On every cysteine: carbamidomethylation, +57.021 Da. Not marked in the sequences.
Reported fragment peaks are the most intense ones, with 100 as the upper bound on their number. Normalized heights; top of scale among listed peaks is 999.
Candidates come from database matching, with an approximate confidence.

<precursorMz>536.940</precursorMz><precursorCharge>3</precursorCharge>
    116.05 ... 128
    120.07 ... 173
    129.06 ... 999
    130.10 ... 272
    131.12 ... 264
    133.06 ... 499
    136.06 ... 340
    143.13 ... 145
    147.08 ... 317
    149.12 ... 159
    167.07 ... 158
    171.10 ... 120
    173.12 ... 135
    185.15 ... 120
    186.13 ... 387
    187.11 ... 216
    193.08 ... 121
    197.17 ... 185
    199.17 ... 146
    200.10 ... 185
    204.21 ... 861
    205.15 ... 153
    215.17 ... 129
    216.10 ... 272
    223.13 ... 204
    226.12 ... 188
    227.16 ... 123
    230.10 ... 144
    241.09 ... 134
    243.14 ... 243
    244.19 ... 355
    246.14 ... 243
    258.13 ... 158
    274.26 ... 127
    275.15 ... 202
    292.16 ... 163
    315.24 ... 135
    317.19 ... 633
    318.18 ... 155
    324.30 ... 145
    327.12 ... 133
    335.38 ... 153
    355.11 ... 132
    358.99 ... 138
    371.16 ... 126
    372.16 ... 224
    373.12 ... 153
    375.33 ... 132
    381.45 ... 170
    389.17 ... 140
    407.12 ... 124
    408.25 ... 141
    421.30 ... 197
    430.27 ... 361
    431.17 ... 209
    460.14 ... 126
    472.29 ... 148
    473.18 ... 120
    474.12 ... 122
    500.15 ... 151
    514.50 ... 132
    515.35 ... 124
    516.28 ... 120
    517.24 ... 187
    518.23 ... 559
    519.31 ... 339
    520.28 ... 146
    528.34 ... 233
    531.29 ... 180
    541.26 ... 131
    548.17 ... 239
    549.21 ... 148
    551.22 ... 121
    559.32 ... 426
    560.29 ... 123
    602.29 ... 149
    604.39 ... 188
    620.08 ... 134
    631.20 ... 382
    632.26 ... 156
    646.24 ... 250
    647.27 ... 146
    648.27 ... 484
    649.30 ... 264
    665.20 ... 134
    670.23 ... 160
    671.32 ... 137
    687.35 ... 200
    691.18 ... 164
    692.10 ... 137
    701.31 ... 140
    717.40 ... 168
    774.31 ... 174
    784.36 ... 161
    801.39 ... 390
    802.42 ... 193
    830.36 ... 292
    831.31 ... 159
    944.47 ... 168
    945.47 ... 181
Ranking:
1. KYENLCNQEILGK 99%
Modifications: only the fixed ones | Formula: C69H113N19O23S | Monoisotopic mass: 1607.7977 Da | Backbone bonds with an ion: 9 of 12 | Observed mass: 1607.798 Da
Fragment annotation:
mz,ion
129.06,y1-H2O
204.21,y2
317.19,y3
518.23,b4-NH3
648.27,b5
559.32,y5
801.39,y7
186.13,y2-H2O
430.27,y4
136.06,imm(Y)
147.08,y1
649.30,b5 M+1
275.15,b2-NH3
687.35,y6
802.42,y7 M+1
292.16,b2
541.26,y5-H2O
560.29,y5 M+1

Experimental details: The biological source of the sample is Plasmodium berghei anka. Low-resolution MS/MS; allow 0.5 m/z on fragment masses.